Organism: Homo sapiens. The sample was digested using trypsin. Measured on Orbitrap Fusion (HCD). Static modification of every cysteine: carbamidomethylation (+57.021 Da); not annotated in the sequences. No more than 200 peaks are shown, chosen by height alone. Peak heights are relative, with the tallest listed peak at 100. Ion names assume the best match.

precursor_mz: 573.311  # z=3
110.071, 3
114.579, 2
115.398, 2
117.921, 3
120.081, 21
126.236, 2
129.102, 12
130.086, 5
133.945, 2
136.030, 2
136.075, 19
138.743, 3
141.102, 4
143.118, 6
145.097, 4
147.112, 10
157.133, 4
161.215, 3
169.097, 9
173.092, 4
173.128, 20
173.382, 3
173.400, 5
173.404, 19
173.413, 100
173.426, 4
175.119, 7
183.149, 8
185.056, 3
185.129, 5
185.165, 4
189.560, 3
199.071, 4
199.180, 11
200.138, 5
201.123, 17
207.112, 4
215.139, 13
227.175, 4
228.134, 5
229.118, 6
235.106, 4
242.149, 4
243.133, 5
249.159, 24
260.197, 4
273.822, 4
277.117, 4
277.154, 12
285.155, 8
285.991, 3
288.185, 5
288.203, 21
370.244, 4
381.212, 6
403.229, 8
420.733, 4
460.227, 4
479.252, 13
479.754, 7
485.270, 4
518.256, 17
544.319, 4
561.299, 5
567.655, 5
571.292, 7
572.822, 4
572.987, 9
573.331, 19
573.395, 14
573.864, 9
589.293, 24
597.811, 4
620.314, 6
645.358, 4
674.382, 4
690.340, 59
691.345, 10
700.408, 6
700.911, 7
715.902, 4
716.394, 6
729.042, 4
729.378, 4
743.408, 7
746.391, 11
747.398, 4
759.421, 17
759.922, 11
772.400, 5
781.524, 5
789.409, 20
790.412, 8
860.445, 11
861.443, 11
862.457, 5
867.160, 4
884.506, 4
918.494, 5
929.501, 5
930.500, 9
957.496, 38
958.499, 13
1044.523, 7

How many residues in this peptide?
The peptide is 16 residues long.

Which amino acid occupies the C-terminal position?
R, arginine.

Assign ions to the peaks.
690.340 y6, 957.496 y9, 249.159 a2, 589.293 y5, 288.203 y2, 789.409 y7, 136.075 Y immonium, 518.256 y4, 958.499 y9 M+1, 479.252 y9 2+, 277.154 b2, 860.445 y8, 861.443 y8 M+1, 691.345 y6 M+1, 285.155 int IGN, 790.412 y7 M+1, 403.229 y3, 743.408 b7-H2O, 479.754 y9 2+ M+1, 175.119 y1, 1044.523 y10, 929.501 b9, 561.299 b5, 674.382 b6

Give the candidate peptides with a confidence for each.
LYIGNLSPAVTADDLR (0.99)